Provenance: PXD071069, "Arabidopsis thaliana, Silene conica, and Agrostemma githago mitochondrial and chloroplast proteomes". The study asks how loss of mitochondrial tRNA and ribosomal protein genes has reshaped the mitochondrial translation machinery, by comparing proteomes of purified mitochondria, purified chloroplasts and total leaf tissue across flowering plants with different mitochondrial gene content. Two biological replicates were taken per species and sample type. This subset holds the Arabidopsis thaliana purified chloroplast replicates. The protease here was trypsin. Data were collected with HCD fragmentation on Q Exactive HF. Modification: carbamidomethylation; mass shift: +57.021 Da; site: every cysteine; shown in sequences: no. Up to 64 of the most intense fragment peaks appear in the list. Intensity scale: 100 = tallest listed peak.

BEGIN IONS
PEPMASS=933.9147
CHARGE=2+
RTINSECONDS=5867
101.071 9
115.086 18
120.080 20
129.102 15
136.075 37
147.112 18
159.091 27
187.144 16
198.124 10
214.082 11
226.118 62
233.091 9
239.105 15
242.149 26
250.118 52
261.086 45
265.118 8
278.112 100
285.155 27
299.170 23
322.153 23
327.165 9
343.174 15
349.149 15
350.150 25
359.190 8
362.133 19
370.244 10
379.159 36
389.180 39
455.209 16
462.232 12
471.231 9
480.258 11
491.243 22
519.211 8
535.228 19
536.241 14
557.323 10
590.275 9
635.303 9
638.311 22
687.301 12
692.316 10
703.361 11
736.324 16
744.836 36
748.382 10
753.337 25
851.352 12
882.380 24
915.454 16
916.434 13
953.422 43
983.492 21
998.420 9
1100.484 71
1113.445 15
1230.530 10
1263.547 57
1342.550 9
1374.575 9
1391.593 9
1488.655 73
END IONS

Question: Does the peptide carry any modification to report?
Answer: No, nothing to report.

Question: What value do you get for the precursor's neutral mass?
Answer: 1865.815 Da, where the mass equals 2 times (m/z − 1.00728).

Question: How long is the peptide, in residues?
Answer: 15 amino acid residues.

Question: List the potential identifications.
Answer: NYTPQYFAEDFDQTK
Match probability: 0.99

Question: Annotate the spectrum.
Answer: 278.112 b2, 1488.655 y12, 1100.484 y9, 226.118 PQ internal, 1263.547 y10, 250.118 a2, 261.086 b2-NH3, 953.422 y8, 389.180 PQY internal, 136.075 imm. Y, 379.159 b3, 744.836 y12++, 753.337 y6, 882.380 y7, 491.243 y4, 638.311 y5, 120.080 imm. F, 362.133 b3-NH3, 147.112 y1, 736.324 PQYFAE internal, 129.102 y1-H2O, 687.301 y11-H2O++, 198.124 PQ-CO internal, 1391.593 y11, 1374.575 y11-NH3, 327.165 TPQ internal, 101.071 imm. Q, 359.190 y3-NH3, 265.118 YT internal

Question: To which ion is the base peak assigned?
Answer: The peak at m/z 278.112 belongs to b2, i.e. the first 2 residues (NY), charge 1+.

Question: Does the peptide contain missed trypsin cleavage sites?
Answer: It has none.

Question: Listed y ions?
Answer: y1, y4, y5, y6, y7, y8, y9, y10, y11 and y12.